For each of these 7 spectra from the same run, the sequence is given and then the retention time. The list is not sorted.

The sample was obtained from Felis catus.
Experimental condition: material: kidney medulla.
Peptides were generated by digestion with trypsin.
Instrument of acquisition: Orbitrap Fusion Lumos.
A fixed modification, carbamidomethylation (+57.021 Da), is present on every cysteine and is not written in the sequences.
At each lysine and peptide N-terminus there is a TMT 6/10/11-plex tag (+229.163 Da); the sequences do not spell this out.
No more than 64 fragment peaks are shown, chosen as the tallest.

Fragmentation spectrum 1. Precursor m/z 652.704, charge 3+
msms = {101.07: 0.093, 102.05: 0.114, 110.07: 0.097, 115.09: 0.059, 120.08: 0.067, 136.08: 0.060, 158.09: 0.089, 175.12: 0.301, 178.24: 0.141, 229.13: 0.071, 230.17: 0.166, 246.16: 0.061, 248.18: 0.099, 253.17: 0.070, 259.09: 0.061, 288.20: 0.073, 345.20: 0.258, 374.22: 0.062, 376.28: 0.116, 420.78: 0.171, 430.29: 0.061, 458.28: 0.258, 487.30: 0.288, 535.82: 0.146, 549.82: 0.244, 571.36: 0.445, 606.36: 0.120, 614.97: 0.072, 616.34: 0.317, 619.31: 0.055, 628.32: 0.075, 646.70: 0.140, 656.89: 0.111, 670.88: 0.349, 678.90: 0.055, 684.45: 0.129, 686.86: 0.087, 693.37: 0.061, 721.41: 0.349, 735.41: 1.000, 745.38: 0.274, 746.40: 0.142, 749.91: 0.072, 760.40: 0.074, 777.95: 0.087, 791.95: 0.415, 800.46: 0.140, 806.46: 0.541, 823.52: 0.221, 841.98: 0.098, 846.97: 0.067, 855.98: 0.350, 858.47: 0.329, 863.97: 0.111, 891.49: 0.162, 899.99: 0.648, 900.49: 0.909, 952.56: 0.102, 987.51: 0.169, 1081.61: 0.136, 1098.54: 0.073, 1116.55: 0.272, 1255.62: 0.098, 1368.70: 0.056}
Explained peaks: {"y1": 175.12, "y2": 246.16, "y3": 374.22, "y4": 487.30, "y5": 616.34, "y6": 745.38, "y7": 858.47, "y8": 987.51, "y9": 1116.55, "y11^2+": 693.37, "y12^2+": 749.91, "y13^2+": 806.46, "b1": 345.20, "b2": 458.28, "b3": 571.36, "b4": 684.45, "b5^2+": 420.78, "b7^2+": 549.82, "b8^2+": 606.36, "b9^2+": 670.88, "b10^2+": 735.41, "b11^2+": 791.95, "b12^2+": 855.98, "b13^2+": 891.49, "y1-NH3": 158.09, "y2-NH3": 229.13, "y9-H2O": 1098.54, "y10-NH3": 1255.62, "y10-NH3^2+": 628.32, "y11-NH3": 1368.70, "b5-NH3": 823.52, "b6-NH3": 952.56, "b7-NH3": 1081.61, "b12-H2O^2+": 846.97, "a2": 430.29, "parent-H2O^3+": 646.70, "EE internal": 259.09, "Q immonium": 101.07, "E immonium": 102.05, "whole tag": 230.17}
Best hit: DIILREELEELQAR
Reliability: almost certain, 99%
Retention time: 123.9 min

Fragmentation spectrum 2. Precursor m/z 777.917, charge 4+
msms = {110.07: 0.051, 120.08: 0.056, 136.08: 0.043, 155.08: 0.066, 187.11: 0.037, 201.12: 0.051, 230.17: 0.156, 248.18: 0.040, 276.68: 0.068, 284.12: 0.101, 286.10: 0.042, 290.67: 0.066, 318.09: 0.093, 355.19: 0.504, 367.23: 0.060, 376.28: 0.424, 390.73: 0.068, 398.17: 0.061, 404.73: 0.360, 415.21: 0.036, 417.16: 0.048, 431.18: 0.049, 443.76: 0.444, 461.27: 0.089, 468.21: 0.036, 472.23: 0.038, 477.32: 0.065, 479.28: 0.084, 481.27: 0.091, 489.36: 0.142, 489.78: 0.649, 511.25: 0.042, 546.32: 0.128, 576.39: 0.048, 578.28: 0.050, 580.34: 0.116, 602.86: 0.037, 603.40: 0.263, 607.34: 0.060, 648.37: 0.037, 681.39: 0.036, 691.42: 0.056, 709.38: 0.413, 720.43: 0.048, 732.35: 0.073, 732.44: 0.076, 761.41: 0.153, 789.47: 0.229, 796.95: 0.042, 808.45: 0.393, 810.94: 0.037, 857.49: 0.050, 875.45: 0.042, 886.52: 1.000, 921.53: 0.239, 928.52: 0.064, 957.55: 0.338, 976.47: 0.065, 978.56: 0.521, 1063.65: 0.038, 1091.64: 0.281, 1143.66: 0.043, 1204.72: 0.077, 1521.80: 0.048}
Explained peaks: {"y1": 376.28, "y2": 489.36, "y3": 603.40, "y4": 732.44, "y5": 789.47, "y6": 886.52, "y6^2+": 443.76, "y7": 957.55, "y7^2+": 479.28, "y9": 1143.66, "b1": 367.23, "b2": 481.27, "b3": 580.34, "b3^2+": 290.67, "b4": 709.38, "b4^2+": 355.19, "b5": 808.45, "b5^2+": 404.73, "b6": 921.53, "b6^2+": 461.27, "b7": 978.56, "b7^2+": 489.78, "b8": 1091.64, "b8^2+": 546.32, "b9": 1204.72, "b9^2+": 602.86, "b12": 1521.80, "b12^2+": 761.41, "b13^2+": 810.94, "a4": 681.39, "a8": 1063.65, "PG internal": 155.08, "SV internal": 187.11, "LS internal": 201.12, "PGE internal": 284.12, "SDD internal": 318.09, "PGEN internal": 398.17, "SDDV internal": 417.16, "LSDD internal": 431.18, "PGENL internal": 511.25, "H immonium": 110.07, "whole tag": 230.17}
Best hit: HNVEVLGILSDDVETDSVAPGENLK
Reliability: almost certain, 99%
Retention time: 134.5 min

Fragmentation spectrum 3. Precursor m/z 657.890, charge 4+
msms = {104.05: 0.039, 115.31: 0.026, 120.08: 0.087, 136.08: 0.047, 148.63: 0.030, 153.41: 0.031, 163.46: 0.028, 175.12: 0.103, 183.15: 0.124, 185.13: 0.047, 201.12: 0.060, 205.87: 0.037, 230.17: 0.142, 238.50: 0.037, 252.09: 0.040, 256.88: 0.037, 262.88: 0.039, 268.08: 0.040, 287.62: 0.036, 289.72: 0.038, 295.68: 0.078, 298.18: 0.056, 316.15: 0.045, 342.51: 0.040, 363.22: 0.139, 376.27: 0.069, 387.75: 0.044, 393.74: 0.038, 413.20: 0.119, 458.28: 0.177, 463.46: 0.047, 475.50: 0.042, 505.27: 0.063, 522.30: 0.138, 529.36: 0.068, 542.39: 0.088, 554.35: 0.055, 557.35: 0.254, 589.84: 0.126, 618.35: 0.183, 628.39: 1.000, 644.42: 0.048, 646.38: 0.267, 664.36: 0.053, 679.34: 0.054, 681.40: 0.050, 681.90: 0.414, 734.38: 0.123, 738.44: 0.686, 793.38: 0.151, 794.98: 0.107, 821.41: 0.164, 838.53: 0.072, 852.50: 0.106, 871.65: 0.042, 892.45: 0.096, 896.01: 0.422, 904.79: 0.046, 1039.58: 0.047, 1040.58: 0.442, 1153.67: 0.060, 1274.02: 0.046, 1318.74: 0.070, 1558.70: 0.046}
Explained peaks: {"y1": 175.12, "y4": 522.30, "y6": 734.38, "y7": 821.41, "y8^2+": 589.84, "y9^2+": 646.38, "y10^2+": 681.90, "y11^2+": 738.44, "y12^2+": 794.98, "y13^2+": 852.50, "y14^2+": 896.01, "b2": 458.28, "b3": 557.35, "b4": 628.39, "b6": 838.53, "b8": 1040.58, "b9": 1153.67, "a3": 529.36, "IA internal": 185.13, "IS internal": 201.12, "PIS internal": 298.18, "ISD internal": 316.15, "PISD internal": 413.20, "AIK internal": 542.39, "F immonium": 120.08, "whole tag": 230.17}
Best hit: LDVAPISDIIAIKSPDTFVR
Reliability: almost certain, 99%
Retention time: 150.5 min

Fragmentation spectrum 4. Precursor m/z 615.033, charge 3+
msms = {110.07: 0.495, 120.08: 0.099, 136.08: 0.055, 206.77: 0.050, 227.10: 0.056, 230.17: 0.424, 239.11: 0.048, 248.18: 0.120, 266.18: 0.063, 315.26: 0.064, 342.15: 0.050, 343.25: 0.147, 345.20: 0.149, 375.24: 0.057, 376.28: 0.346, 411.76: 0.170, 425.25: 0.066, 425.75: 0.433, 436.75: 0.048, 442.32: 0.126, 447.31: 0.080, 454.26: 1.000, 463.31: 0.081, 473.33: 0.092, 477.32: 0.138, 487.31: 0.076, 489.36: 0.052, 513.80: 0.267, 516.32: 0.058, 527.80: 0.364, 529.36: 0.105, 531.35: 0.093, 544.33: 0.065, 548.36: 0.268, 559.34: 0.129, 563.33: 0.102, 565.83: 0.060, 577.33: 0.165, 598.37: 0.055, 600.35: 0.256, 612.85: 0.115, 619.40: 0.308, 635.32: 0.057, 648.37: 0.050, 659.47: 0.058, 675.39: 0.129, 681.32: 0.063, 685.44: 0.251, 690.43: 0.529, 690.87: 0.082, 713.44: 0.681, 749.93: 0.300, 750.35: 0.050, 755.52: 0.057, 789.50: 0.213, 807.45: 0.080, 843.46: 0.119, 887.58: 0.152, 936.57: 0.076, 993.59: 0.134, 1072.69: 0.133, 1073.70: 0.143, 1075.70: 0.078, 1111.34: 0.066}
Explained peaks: {"y1": 376.28, "y2": 477.32, "y3": 548.36, "y4": 619.40, "y5": 690.43, "y6": 789.50, "y7": 936.57, "y8": 993.59, "y9^2+": 565.83, "b4": 600.35, "b5": 713.44, "b6^2+": 425.75, "b7^2+": 454.26, "b8^2+": 527.80, "b9^2+": 577.33, "b10^2+": 612.85, "b11^2+": 648.37, "a5": 685.44, "HGF internal": 342.15, "H immonium": 110.07, "F immonium": 120.08, "whole tag": 230.17}
Best hit: ALEGLHGFVAAATK
Reliability: almost certain, 98%
Retention time: 107.6 min

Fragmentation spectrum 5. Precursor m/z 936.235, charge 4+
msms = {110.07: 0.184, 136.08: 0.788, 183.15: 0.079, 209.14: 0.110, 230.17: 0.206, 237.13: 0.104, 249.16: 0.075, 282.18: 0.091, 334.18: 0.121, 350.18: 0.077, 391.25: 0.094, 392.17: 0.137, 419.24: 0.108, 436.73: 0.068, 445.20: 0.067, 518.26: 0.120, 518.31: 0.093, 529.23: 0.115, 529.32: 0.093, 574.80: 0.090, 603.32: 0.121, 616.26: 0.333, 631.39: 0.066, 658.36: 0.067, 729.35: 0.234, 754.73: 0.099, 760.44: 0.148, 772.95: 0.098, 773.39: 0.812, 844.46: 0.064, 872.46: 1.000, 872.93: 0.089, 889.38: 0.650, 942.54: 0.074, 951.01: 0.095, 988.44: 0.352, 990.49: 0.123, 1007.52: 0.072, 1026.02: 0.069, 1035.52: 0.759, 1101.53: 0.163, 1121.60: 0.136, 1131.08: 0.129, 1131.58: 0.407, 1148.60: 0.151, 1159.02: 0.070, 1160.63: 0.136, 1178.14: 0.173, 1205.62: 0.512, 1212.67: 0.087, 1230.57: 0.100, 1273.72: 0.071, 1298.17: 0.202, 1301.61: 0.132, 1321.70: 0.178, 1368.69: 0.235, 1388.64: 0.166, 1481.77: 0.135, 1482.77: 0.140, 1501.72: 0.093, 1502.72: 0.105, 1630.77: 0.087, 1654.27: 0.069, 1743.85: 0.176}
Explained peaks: {"y3": 392.17, "y4": 529.23, "y5": 616.26, "y6": 729.35, "y7": 889.38, "y7^2+": 445.20, "y8": 988.44, "y9": 1101.53, "y10": 1230.57, "y11": 1301.61, "y12": 1388.64, "y13": 1501.72, "y14": 1630.77, "y15": 1743.85, "y17^2+": 990.49, "y18^2+": 1026.02, "y20^2+": 1131.08, "b3": 529.32, "b4": 658.36, "b5": 773.39, "b6": 872.46, "b7": 1035.52, "b8": 1148.60, "b9": 1205.62, "b10": 1368.69, "b11": 1481.77, "a6": 844.46, "a7": 1007.52, "HV-CO internal": 209.14, "HV internal": 237.13, "PLA internal": 282.18, "YIG internal": 334.18, "PLAH internal": 419.24, "PLAHV internal": 518.31, "PLAHVL internal": 631.39, "H immonium": 110.07, "Y immonium": 136.08, "whole tag": 230.17, "b11 13C": 1482.77, "y13 13C": 1502.72}
Best hit: LGEEDVYIGYLPLAHVLELSAELVCLSHGCR
Reliability: almost certain, 99%
Retention time: 165.4 min

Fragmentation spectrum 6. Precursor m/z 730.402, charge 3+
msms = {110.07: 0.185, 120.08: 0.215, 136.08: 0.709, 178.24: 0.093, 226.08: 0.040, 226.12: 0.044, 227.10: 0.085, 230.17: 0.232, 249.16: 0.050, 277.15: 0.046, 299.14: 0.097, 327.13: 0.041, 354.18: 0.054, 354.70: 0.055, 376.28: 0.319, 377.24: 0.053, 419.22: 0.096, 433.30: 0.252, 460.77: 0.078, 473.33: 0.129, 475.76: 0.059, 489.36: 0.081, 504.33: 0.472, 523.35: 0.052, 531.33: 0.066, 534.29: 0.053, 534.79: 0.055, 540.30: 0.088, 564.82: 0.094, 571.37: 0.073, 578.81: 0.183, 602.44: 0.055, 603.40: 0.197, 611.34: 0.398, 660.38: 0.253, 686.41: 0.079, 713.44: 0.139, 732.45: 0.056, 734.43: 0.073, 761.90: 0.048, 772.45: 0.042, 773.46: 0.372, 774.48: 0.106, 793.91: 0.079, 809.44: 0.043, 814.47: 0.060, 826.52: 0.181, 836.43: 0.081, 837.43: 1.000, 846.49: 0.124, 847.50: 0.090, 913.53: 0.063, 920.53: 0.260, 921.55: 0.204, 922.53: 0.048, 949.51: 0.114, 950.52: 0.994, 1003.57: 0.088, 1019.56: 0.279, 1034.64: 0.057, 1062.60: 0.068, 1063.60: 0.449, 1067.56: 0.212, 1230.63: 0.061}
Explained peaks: {"y1": 376.28, "y2": 433.30, "y3": 504.33, "y4": 603.40, "y5": 732.45, "y6": 846.49, "b3": 531.33, "b4": 660.38, "b5": 773.46, "b6": 920.53, "b7": 1067.56, "b8": 1230.63, "b7-CH4SO": 1003.57, "F immonium": 120.08, "Y immonium": 136.08, "whole tag": 230.17}
Best hit: TSLELFM[Oxidation]YLNEVAGK
Reliability: almost certain, 99%
Retention time: 154.5 min

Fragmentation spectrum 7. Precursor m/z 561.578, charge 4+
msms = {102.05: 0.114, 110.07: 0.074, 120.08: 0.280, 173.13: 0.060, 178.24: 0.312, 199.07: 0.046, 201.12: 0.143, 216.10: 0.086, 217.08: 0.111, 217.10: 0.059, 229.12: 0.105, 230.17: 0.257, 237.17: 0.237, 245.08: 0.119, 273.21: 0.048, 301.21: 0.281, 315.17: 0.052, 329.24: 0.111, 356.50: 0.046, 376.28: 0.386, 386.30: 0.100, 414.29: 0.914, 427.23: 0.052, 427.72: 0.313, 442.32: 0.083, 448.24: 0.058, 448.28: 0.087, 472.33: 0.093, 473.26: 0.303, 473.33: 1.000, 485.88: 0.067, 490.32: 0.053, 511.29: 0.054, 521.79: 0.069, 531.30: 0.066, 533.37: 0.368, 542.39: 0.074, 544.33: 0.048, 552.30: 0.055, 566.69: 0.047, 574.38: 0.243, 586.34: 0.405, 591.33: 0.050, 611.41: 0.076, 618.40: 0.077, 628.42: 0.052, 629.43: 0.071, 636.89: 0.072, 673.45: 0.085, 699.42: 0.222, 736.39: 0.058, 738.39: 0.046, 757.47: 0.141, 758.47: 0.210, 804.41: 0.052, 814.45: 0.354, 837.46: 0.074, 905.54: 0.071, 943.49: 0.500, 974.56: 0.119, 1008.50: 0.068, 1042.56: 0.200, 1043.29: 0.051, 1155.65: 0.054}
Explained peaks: {"y1": 376.28, "y2": 473.33, "y2^2+": 237.17, "y3": 574.38, "y4": 673.45, "b2": 473.26, "b3": 586.34, "b4": 699.42, "b5": 814.45, "b6": 943.49, "b7": 1042.56, "b8": 1155.65, "SQV internal": 315.17, "E immonium": 102.05, "whole tag": 230.17}
Best hit: NEILDEVISLSQVTPK
Reliability: almost certain, 99%
Retention time: 155.3 min